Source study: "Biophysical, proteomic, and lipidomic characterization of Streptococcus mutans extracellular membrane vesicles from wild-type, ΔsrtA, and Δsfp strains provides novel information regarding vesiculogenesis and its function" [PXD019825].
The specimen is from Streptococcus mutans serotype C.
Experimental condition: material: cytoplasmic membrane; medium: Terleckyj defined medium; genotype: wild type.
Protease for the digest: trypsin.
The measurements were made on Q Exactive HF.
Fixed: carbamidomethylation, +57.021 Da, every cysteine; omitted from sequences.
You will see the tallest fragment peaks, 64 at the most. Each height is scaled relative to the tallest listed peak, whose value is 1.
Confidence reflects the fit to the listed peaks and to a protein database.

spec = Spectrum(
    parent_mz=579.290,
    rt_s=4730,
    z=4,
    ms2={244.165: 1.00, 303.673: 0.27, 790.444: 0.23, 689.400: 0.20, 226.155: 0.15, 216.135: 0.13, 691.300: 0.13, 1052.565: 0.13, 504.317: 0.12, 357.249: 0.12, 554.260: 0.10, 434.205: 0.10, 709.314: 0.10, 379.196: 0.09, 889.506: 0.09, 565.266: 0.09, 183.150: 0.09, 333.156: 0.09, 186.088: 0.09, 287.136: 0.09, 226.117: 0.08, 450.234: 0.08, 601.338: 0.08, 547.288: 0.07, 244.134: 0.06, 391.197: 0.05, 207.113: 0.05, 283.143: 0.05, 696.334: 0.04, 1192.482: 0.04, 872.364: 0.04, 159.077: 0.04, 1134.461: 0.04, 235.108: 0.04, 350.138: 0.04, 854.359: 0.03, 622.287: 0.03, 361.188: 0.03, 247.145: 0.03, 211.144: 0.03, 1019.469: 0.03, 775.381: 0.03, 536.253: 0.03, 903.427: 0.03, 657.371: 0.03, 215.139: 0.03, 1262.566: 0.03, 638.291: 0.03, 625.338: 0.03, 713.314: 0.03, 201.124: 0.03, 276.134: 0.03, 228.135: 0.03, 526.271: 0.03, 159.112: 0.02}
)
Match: SKYADGSYFDKYVTGQFIPK
Confidence: 99%
Mods: none
Formula: C109H156N24O32
Calculated mass: 2313.1317 Da
Explained intensity: 78%
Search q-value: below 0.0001
Protein: Ribonucleoside-diphosphate reductase (nrdE, A0AAX1K5T3)
Measured neutral mass: 2313.131 Da
Residues the ladder does not order: S1-K2, F9-D10, G15-Q16, P19-K20
What each peak is: 159.077 -> int TG | 183.150 -> int IP-CO | 186.088 -> int GQ | 201.124 -> int VT | 207.113 -> int YA-CO | 211.144 -> int IP | 216.135 -> b2 | 226.155 -> y2-H2O | 235.108 -> int YA | 244.165 -> y2 | 276.134 -> int QF | 287.136 -> int TGQ | 333.156 -> int GQF | 357.249 -> y3 | 361.188 -> b3-H2O | 379.196 -> b3 | 391.197 -> int FDK | 434.205 -> int TGQF | 450.234 -> b4 | 504.317 -> y4 | 554.260 -> int YFDK | 565.266 -> b5 | 622.287 -> b6 | 689.400 -> y6 | 691.300 -> b7-H2O | 709.314 -> b7 | 713.314 -> b12++ | 790.444 -> y7 | 854.359 -> b8-H2O | 872.364 -> b8 | 889.506 -> y8 | 1052.565 -> y9 | 1134.461 -> b10 | 1262.566 -> b11